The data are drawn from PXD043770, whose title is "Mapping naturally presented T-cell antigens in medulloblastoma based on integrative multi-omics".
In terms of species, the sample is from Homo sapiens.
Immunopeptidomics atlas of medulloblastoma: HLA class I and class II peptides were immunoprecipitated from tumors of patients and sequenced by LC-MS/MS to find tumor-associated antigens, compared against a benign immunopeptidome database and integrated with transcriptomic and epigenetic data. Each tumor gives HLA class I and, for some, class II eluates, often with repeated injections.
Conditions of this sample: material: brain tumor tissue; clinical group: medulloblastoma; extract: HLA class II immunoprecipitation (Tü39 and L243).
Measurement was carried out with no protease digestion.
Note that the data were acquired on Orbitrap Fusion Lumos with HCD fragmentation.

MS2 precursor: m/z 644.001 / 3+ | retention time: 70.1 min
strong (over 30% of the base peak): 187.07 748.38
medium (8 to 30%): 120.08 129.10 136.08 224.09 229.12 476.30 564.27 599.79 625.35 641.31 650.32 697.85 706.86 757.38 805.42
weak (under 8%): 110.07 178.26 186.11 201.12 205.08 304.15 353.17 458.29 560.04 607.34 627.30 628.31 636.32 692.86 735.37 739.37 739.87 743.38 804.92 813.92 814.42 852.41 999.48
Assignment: [-17.0265]-QINRYGHFQATITIVEG
Probability correct: 0.99
PTMs: cyclisation to pyroglutamate on the N-terminus
Elemental formula: C87H132N24O26
Calculated monoisotopic mass: 1928.9745 Da
Backbone bonds with an ion: 9 of 16
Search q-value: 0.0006
Taxon: Homo sapiens
Measured neutral mass: 1928.981 Da
Stretches of unproven order: Q1-H7, E16-G17
Fragment annotation:
110.07: Imm-H
120.08: Imm-F
136.08: Imm-Y
187.07: y2-H2O
201.12: internal-VE-CO
205.08: y2
229.12: internal-VE
304.15: y3
564.27: b9++
599.79: b10++
641.31: b5-NH3
650.32: b11++
697.85: b12-H2O++
706.86: b12++
748.38: b13-H2O++
757.38: b13++
804.92: b14-H2O++
805.42: b14-H2O++ M+1
813.92: b14++
814.42: b14++ M+1
852.41: b7
999.48: b8